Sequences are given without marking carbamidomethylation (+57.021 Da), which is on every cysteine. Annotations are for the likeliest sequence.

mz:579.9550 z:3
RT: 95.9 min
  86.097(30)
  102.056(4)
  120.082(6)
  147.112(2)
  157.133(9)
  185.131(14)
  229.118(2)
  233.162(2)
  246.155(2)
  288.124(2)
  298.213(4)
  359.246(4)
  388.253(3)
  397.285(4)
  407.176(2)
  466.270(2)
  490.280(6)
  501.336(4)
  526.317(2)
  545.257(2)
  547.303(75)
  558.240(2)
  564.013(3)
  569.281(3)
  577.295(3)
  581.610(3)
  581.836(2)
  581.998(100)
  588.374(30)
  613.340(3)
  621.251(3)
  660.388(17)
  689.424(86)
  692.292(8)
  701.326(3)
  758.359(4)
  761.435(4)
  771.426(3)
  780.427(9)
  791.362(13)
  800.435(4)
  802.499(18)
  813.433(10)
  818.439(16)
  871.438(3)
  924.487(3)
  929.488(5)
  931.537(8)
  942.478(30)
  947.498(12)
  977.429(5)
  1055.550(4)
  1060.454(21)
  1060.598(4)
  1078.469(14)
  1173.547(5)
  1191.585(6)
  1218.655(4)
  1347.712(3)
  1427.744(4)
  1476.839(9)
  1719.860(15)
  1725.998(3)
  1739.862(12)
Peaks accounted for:
* 246.155 = y2
* 359.246 = y3
* 490.280 = y4
* 547.303 = y5
* 660.388 = y6
* 761.435 = y7
* 947.498 = y9
* 621.251 = b6
* 692.292 = b7
* 791.362 = b8
* 977.429 = b10
* 1078.469 = b11
* 800.435 = y8-18
* 929.488 = y9-18
* 1060.454 = b11-18
* 1173.547 = b12-18
* 86.097 = imm(L/I)
* 102.056 = imm(E)
* 120.082 = imm(F)
Plausible peptides:
  FGSAEEAVEGTLGMLAR - 99%
PTMs: none
Intensity explained: 34%
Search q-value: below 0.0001
Precursor neutral mass: 1736.843 Da
Order not fixed by the main ion series: F1-E6, E9-G10, A16-R17

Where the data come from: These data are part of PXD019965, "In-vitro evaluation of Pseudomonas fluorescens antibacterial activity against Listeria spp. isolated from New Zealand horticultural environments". Organism: Pseudomonas fluorescens. Recorded for this sample: material: cells; medium: BHI broth; time: 24 h growth; extract: whole-cell lysate, tryptic digest. The proteins had been digested by trypsin. Spectra from TripleTOF 6600.